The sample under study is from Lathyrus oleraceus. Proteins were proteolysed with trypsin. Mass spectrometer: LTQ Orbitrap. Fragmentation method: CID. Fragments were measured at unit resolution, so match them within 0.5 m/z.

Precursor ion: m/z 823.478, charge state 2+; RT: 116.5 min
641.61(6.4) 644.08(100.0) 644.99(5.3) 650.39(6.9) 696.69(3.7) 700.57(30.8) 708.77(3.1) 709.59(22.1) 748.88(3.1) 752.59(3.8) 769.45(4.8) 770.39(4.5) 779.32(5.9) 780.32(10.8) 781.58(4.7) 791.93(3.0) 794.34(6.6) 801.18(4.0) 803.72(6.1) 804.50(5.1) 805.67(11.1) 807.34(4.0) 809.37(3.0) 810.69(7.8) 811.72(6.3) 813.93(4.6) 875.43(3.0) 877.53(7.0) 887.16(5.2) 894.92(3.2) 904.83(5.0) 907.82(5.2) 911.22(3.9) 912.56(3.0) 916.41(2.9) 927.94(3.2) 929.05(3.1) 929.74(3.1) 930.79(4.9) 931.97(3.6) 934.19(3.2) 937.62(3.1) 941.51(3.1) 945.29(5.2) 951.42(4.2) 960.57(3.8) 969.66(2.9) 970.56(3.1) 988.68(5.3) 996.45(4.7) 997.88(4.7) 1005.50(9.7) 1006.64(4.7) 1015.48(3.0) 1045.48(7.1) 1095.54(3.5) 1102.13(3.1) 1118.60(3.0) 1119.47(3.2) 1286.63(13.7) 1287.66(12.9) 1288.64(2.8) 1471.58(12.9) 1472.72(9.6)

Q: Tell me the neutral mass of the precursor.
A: (m/z − 1.00728) × 2 = 1644.941 Da.

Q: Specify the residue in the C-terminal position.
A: Residue: arginine (R).

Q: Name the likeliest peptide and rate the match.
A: FVLPAIQNIYQAIR
Confidence: very high
Other contenders: -

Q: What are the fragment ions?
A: y11++ 644.08, y5 650.39, y12++ 700.57, b7 769.45, y7 877.53, b9 996.45, y8 1005.50, y8 iso1 1006.64, y9 1118.60, y11 1286.63, b13 1471.58, b13 iso1 1472.72

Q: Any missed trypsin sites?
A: There are none.

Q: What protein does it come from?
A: glucan endo-1,3-beta-D-glucosidase (KIW84_014406, A0A9D5BMX4, Pisum sativum), residues 156 to 169.

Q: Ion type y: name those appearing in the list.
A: y5, y7, y8, y9, y11 and y12.